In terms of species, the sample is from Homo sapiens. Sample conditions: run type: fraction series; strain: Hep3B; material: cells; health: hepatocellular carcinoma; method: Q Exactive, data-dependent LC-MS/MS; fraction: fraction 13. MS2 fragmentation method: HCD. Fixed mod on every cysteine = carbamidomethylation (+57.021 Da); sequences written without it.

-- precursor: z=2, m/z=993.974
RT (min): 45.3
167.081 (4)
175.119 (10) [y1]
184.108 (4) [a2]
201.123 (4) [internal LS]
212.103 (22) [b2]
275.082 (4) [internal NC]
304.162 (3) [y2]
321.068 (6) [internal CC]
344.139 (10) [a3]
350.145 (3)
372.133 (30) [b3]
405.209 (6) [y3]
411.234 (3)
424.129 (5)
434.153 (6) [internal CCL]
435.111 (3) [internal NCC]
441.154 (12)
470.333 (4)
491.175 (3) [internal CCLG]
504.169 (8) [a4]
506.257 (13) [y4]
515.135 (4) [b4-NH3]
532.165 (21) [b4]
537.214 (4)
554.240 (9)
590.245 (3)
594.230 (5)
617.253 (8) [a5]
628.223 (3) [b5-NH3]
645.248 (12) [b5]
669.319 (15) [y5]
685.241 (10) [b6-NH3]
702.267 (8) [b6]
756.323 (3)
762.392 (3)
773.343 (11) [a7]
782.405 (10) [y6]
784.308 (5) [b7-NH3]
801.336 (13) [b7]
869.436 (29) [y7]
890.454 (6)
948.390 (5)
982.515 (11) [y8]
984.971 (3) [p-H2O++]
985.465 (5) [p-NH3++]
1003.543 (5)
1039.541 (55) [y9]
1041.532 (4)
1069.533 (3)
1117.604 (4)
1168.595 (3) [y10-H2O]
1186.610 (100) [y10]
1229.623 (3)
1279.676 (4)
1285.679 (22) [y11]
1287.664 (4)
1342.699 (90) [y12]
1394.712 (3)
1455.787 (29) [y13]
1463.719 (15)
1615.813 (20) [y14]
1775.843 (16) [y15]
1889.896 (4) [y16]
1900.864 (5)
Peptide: PNCCLGVFGLSLYTTER
How sure: 99%
Chemical formula: C86H135N23O27S2
Calculated mass: 1985.9339 Da
Backbone bonds with an ion: 16 of 16
Neutral mass: 1985.933 Da